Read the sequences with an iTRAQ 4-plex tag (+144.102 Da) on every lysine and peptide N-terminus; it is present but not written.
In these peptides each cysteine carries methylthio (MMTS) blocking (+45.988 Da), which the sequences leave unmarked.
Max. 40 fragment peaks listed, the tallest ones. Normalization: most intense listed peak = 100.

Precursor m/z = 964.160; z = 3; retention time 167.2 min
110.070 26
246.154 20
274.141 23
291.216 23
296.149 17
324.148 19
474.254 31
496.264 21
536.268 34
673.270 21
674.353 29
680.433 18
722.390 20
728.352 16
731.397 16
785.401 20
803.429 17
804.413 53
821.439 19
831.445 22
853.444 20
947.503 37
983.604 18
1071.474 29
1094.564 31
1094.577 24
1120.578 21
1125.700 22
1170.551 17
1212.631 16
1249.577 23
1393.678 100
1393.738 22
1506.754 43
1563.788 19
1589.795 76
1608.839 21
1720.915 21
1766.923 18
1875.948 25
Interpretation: EAAGSKDFPSDLTIVGIIDHWSED [90%]
Molecular formula: C123[13C]6H196N30[15N]2O43
Backbone bonds with an ion: 8 of 23
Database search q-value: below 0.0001
Protein's organism: Acidithiobacillus ferrooxidans
Precursor neutral mass: 2889.458 Da
Assignments:
673.270  y5
1071.474  y9
1170.551  y10
947.503  b7
474.254  b7++
1094.577  b8
1393.678  b11
1506.754  b12
804.413  b13++
1720.915  b14
1589.795  b13-H2O
246.154  a1
296.149  internal HW-CO
324.148  internal HW
110.070  immonium H

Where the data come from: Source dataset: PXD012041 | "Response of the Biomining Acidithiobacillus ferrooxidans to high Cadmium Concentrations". Source species: Acidithiobacillus ferrooxidans ATCC 53993. The sample: strain: ATCC 53993; material: cells; itraq mix: control (114), adapted to 100 mM CdSO4 (115), 60 min shock in 75 mM CdSO4 (116). The enzyme used for digestion was trypsin. The spectra were recorded on TripleTOF 5600.